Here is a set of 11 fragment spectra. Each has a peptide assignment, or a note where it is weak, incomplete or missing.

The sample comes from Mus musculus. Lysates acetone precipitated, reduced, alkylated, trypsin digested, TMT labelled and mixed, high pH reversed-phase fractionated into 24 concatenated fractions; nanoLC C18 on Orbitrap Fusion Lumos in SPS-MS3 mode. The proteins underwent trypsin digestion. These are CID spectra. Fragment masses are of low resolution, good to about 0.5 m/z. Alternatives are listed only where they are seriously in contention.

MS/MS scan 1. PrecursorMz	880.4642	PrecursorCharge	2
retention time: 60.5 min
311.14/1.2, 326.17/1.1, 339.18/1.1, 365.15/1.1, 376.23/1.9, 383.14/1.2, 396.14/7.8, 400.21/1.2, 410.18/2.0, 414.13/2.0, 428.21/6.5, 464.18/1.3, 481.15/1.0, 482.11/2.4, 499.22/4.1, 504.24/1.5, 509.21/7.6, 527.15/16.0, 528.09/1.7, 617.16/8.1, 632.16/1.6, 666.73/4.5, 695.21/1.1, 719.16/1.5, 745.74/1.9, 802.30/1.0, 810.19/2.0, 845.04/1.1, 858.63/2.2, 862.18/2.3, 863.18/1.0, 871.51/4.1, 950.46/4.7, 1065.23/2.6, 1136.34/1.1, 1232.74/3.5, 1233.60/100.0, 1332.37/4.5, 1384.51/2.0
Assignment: VGLSAVPADAC[Carbamidomethyl]SGAQK[TMT6plex] [confident]
Modifications: carbamidomethylation on C11 and a TMT 6/10/11-plex tag on K16
Mass error: +0.1 ppm
Protein match: N-acylneuraminate cytidylyltransferase (Cmas, Q99KK2)
Residues the ladder does not order: V1-A5, P7-A8, A10-A14
Fragment ions:
1233.60 y10
527.15 b6
617.16 y10²⁺
509.21 b6-H2O
428.21 b5
950.46 y7
666.73 y11²⁺
1332.37 y11
499.22 a6
871.51 p-H2O²⁺
1065.23 y8
862.18 y6-NH3
810.19 b9
410.18 b5-H2O
1384.51 b15
528.09 b6 13C
504.24 y2
863.18 y6-NH3 13C

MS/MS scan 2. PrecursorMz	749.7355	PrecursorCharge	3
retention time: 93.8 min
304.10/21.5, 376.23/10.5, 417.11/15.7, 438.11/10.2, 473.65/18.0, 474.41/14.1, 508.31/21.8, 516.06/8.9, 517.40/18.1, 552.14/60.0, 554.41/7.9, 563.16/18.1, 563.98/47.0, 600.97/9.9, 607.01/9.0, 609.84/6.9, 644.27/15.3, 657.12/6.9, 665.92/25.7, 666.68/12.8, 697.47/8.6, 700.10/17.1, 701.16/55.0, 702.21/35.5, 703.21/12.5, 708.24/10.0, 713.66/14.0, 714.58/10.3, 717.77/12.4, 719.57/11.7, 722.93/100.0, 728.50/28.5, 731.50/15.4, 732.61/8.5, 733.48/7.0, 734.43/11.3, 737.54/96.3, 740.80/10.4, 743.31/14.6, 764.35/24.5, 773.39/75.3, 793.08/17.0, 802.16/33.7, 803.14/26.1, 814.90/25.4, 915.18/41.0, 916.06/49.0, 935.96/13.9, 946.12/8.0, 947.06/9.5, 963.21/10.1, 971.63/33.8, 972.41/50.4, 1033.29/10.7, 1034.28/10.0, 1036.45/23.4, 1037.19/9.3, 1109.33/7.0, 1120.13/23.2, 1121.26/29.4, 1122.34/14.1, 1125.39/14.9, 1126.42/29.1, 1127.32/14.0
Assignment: [TMT6plex]-DVSSQEASSPLLTGQVLER picked at isotope +2 [confident]
Modifications: a TMT 6/10/11-plex tag on the N-terminus
Protein match: Conserved oligomeric Golgi complex subunit 2 (Cog2, Q921L5)
Residues the ladder does not order: D1-A7, P10-L11, E18-R19
Fragment ions:
773.39 b13²⁺
701.16 y6
915.18 y8
971.63 b17²⁺
802.16 y7
665.92 b11²⁺
1120.13 b9
304.10 y2
563.16 y10²⁺
417.11 y3
644.27 y5
1125.39 y10
1033.29 b8
607.01 y11²⁺
516.06 y4
946.12 b7

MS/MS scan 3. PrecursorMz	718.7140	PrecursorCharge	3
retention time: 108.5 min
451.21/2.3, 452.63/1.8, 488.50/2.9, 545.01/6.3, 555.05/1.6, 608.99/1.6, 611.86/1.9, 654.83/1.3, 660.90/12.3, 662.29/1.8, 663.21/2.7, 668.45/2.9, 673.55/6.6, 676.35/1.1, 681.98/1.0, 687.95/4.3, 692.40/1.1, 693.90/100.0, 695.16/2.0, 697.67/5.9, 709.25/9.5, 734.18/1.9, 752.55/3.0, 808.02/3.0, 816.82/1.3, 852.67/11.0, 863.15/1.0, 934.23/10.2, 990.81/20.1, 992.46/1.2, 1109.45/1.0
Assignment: [TMT6plex]-FQSAAIGALQEASEAYLVG [possible]
Fragment ions:
693.90 b18³⁺
990.81 b17²⁺
852.67 b15²⁺
934.23 b16²⁺
709.25 b12²⁺
673.55 b11²⁺
545.01 b9²⁺
808.02 b14-H2O²⁺
752.55 b13²⁺
663.21 b4
451.21 y4

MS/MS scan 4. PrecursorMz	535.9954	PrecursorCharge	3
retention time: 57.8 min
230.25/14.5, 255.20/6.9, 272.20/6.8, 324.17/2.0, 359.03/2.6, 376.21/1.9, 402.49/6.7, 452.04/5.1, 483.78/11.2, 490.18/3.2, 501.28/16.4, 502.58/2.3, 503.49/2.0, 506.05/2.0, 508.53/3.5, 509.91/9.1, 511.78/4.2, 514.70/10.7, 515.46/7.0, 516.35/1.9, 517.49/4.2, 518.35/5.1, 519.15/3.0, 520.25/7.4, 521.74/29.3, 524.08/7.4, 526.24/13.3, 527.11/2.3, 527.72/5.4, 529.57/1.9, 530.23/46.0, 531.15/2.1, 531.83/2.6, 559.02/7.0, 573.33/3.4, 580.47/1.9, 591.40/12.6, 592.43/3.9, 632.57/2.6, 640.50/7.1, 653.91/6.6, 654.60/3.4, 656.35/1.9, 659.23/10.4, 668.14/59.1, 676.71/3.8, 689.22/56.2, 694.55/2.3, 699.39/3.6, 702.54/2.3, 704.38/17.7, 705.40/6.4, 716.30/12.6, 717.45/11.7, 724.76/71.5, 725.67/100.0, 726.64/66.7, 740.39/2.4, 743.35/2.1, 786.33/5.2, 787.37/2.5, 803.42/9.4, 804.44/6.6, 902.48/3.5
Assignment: [TMT6plex]-PYTIVSSK[TMT6plex]PR [confident]
Modifications: a TMT 6/10/11-plex tag on the N-terminus and a TMT 6/10/11-plex tag on K8
Mass error: -0.7 ppm
Protein match: NADH dehydrogenase [ubiquinone] 1 beta subcomplex subunit 6 (Ndufb6, Q3UIU2)
Residues the ladder does not order: V5-K8, P9-R10
Fragment ions:
668.14 b8²⁺
530.23 p-H2O³⁺
704.38 b4
716.30 b9²⁺ or y4
591.40 b3
803.42 y5 or b5
640.50 y9²⁺
272.20 y2
705.40 b4 13C
592.43 b3 13C
699.39 y4-NH3
902.48 y6
573.33 b3-H2O
490.18 b2

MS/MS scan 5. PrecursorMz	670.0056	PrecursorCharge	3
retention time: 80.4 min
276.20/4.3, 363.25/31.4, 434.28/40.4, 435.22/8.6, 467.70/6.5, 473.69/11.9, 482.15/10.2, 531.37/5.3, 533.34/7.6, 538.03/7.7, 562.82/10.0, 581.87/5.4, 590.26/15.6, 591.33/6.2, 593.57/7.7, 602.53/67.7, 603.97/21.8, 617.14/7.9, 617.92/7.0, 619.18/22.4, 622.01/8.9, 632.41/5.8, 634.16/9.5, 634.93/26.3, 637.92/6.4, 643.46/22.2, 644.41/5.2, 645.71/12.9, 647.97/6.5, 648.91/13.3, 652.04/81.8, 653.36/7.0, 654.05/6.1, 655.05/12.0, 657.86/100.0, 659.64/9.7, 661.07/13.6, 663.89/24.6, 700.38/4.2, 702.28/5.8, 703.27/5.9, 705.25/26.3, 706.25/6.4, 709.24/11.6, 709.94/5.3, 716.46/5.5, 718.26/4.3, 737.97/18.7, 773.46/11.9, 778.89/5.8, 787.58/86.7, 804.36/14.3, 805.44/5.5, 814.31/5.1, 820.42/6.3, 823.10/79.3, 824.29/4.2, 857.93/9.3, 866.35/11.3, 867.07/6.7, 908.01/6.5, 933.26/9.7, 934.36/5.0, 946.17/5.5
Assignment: [TMT6plex]-AAGTDGPFQEVDGVASTR picked at isotope +1 [confident]
Modifications: a TMT 6/10/11-plex tag on the N-terminus
Protein match: Receptor-type tyrosine-protein phosphatase F (Ptprf, A2A8L5)
Residues the ladder does not order: A1-G6, P7-F8, T17-R18
Fragment ions:
787.58 b14²⁺
652.04 b11²⁺
823.10 b15²⁺
602.53 b10²⁺
434.28 y4
363.25 y3
705.25 y7
663.89 p-H2O³⁺
737.97 b13²⁺
590.26 y6
804.36 y8
709.24 b12²⁺
866.35 b16²⁺
933.26 y9
435.22 y4 13C
533.34 y5
653.36 y12²⁺
706.25 y7 13C
591.33 y6 13C
702.28 b6
805.44 y8 13C
531.37 y10²⁺
934.36 y9 13C
276.20 y2

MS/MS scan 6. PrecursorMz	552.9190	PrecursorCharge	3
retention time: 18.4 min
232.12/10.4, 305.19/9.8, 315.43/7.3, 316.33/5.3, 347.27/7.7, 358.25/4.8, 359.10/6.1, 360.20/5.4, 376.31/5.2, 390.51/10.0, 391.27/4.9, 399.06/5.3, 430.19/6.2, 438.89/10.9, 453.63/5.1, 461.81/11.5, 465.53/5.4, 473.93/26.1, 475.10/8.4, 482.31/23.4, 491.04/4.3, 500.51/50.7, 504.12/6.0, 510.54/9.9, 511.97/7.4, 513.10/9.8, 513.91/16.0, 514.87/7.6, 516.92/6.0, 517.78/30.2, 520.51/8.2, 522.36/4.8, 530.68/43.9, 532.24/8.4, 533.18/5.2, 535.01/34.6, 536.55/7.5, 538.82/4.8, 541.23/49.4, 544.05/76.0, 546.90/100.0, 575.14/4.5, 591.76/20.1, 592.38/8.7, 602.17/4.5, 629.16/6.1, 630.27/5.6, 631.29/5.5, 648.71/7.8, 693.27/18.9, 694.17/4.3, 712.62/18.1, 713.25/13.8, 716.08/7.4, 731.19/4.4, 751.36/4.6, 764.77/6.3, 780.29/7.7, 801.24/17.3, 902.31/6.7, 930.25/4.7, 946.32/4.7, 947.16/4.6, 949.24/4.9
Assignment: [TMT6plex]-QDGYSC[Carbamidomethyl]NQNQGR picked at isotope +1 [confident]
Modifications: a TMT 6/10/11-plex tag on the N-terminus and carbamidomethylation on C6
Protein match: Disintegrin and metalloproteinase domain-containing protein 23 (Adam23, Q9R1V7)
Residues the ladder does not order: G3-Y4, C6-N7, N9-Q10, G11-R12
Fragment ions:
546.90 p-H2O³⁺
482.31 y8²⁺
591.76 b8²⁺
693.27 b4
712.62 b10²⁺
461.81 b6-H2O²⁺
438.89 y7²⁺
232.12 y2
513.10 b3-NH3
592.38 y10²⁺
780.29 b5
358.25 b1
602.17 y5
694.17 b4 13C

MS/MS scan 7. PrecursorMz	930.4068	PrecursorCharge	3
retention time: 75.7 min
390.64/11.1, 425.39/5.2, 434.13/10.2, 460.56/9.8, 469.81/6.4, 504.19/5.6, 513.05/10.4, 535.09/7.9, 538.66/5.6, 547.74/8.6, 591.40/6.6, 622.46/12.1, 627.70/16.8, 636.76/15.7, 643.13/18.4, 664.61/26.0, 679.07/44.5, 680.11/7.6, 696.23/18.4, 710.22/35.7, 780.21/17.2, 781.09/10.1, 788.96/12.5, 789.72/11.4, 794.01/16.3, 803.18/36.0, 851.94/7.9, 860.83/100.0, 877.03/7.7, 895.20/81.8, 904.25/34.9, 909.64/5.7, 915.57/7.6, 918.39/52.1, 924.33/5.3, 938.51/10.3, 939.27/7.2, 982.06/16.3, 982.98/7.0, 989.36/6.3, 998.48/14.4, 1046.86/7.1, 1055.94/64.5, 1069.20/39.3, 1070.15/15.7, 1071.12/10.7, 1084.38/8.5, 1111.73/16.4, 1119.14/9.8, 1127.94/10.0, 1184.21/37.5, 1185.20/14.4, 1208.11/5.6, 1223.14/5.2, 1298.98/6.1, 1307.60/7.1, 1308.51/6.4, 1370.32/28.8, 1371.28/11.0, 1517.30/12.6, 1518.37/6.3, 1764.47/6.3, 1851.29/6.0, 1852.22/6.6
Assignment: [TMT6plex]-N[Deamidated]GAGLHSASSC[Carbamidomethyl]FWDSSTDGSC[Carbamidomethyl]TVR [probable]
Modifications: a TMT 6/10/11-plex tag on the N-terminus, deamidation on N1, carbamidomethylation on C11 and carbamidomethylation on C21
Mass error: -1.2 ppm
Residues the ladder does not order: N1-L5, S10-C11, C21-R24
Fragment ions:
860.83 b14²⁺
895.20 y8
1055.94 b18²⁺
679.07 y6
1069.20 y10
1184.21 y11
803.18 b13²⁺
710.22 b12²⁺
904.25 b15²⁺
1370.32 y12
643.13 b5
780.21 b6
627.70 b11-H2O²⁺
982.06 y9
794.01 y7 or b13-H2O²⁺
636.76 b11²⁺
1070.15 y10 13C
1185.20 y11 13C
998.48 b17²⁺
1517.30 y13
390.64 b6²⁺
1371.28 y12 13C
513.05 b4-NH3 or b9²⁺
434.13 b7²⁺
781.09 b6 13C
1127.94 b20²⁺
1119.14 b20-H2O²⁺ or b20-NH3²⁺
1084.38 b19²⁺
680.11 y6 13C
1046.86 b18-H2O²⁺
982.98 y9 13C
469.81 b8²⁺
989.36 b17-H2O²⁺
1764.47 y15
1518.37 y13 13C
1298.98 b23-H2O²⁺
924.33 p-H2O³⁺

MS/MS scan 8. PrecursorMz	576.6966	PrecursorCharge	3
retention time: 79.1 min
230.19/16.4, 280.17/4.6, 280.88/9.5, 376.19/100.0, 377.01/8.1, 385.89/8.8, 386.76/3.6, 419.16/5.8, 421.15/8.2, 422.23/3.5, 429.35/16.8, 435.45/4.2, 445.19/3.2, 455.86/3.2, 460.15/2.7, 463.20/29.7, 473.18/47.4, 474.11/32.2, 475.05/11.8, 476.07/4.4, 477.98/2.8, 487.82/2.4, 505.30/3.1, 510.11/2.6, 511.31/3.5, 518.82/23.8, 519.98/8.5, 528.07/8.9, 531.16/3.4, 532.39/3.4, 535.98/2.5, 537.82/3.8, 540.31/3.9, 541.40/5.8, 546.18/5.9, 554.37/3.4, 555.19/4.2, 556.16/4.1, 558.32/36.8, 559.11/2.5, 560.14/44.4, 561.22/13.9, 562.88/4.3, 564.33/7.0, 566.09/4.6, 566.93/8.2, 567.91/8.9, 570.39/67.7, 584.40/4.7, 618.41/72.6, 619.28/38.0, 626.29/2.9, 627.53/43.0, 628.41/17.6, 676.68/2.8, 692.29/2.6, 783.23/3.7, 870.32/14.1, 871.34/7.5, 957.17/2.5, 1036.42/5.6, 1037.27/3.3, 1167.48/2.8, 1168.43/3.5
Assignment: [TMT6plex]-VVIELSPSLPSK[TMT6plex] picked at isotope +1 [possible]
Fragment ions:
376.19 y1
570.39 p-H2O³⁺
473.18 y7²⁺
560.14 y3
463.20 y2
518.82 b8-H2O²⁺
429.35 y6²⁺
870.32 b6
561.22 y3 13C
280.88 y3²⁺
528.07 b8²⁺
377.01 y1 13C
871.34 b6 13C
541.40 b3
584.40 b9²⁺
783.23 b5
445.19 y2-H2O
1167.48 b9

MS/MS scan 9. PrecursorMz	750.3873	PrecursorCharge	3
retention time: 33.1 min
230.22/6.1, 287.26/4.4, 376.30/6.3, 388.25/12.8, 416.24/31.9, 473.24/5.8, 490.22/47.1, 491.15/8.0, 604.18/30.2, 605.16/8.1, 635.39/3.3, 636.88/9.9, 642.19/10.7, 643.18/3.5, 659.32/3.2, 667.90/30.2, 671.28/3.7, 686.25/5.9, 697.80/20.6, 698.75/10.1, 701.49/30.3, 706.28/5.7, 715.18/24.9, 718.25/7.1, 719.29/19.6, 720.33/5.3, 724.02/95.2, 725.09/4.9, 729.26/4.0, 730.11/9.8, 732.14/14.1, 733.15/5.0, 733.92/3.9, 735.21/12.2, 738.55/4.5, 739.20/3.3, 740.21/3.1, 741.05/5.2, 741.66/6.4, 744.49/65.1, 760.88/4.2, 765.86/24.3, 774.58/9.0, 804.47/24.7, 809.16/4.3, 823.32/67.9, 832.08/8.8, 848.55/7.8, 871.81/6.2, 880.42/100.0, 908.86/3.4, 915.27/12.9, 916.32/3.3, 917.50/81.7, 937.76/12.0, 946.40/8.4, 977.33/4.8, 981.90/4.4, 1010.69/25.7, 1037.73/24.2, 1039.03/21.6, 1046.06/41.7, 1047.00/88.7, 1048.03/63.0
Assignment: [TMT6plex]-GEPESGEK[TMT6plex]EEN[Deamidated]NNK[TMT6plex] [possible]; or [TMT6plex]-GEPESGEK[TMT6plex]EENN[Deamidated]NK[TMT6plex] [possible]
The site of the modification is ambiguous.
Protein match: Heterochromatin protein 1-binding protein 3 (Hp1bp3, Q3TEA8)
Fragment ions for the leading candidate:
880.42 b12²⁺
917.50 y12²⁺
823.32 b11²⁺
744.49 p-H2O³⁺
490.22 y2
416.24 b2
701.49 b9²⁺
667.90 y7²⁺
604.18 y3
804.47 y10²⁺
765.86 b10²⁺
719.29 y4
732.14 y8²⁺
915.27 b7
388.25 a2
937.76 b13²⁺
642.19 b4
636.88 b8²⁺
605.16 y3 13C
491.15 y2 13C
376.30 y1
473.24 y2-NH3
720.33 y4 13C
977.33 y6
287.26 b1
981.90 y13²⁺
760.88 y9²⁺
729.26 b5
643.18 b4 13C
916.32 b7 13C

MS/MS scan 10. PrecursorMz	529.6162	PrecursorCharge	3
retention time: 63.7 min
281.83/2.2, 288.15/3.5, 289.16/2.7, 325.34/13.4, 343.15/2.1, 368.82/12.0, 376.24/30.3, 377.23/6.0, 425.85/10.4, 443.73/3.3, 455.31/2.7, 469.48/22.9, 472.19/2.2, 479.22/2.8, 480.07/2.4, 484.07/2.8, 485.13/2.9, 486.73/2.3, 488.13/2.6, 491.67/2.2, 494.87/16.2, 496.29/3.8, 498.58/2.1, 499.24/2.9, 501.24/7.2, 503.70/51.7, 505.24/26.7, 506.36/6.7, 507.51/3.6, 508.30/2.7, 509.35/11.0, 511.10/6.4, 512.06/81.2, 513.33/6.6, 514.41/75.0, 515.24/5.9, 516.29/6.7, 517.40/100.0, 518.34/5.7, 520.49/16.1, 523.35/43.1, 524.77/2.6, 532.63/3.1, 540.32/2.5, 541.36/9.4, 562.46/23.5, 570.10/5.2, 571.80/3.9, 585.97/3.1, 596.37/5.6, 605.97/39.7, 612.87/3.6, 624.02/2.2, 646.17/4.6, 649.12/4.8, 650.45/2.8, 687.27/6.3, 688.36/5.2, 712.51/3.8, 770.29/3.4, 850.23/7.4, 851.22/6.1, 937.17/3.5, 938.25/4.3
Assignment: [TMT6plex]-YFFYSSGEK[TMT6plex] picked at isotope +1 [confident]
Modifications: a TMT 6/10/11-plex tag on the N-terminus and a TMT 6/10/11-plex tag on K9
Residues the ladder does not order: Y1-F2
Fragment ions:
503.70 b6-H2O²⁺
523.35 p-H2O³⁺
605.97 b8²⁺
376.24 y1
505.24 y2
562.46 y3
469.48 b5²⁺
325.34 y4²⁺
368.82 y5²⁺
425.85 b4²⁺
541.36 b7²⁺
506.36 y2 13C
687.27 b3
377.23 y1 13C
540.32 b2

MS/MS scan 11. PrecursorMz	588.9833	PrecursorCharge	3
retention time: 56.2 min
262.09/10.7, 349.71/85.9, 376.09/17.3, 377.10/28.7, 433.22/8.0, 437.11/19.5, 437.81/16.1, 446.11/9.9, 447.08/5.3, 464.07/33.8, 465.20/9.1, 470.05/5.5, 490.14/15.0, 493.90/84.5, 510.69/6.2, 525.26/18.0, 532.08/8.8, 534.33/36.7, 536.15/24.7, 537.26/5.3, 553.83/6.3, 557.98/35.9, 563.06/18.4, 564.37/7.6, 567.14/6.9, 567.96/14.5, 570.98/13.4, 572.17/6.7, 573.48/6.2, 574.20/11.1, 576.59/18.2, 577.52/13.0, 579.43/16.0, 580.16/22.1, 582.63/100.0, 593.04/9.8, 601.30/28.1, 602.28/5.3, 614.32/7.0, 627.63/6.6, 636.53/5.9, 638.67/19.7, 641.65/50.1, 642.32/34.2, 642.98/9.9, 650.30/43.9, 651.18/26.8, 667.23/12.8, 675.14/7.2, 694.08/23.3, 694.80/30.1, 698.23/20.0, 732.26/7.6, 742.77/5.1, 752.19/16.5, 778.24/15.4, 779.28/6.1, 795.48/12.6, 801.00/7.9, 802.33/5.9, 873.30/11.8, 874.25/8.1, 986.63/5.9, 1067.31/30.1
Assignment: [TMT6plex]-SEVGSLALQSVSDSR picked at isotope +1 [confident]
Modifications: a TMT 6/10/11-plex tag on the N-terminus
Protein match: NGFI-A-binding protein 1 (Nab1, Q61122)
Residues the ladder does not order: S1-L6
Fragment ions:
582.63 p-H2O³⁺
493.90 b8²⁺
641.65 b11-H2O²⁺
650.30 y6
557.98 b9²⁺
464.07 y4
694.80 b12²⁺
377.10 y3
601.30 b10²⁺ or y12-H2O²⁺
437.11 b7²⁺ or y8-H2O²⁺
563.06 y5
752.19 b13²⁺
778.24 y7
795.48 b14²⁺
873.30 b7
574.20 a4
262.09 y2
446.11 b2 or y8²⁺
465.20 y4 13C
874.25 b7 13C
779.28 y7 13C
986.63 b8
802.33 b6
742.77 b13-H2O²⁺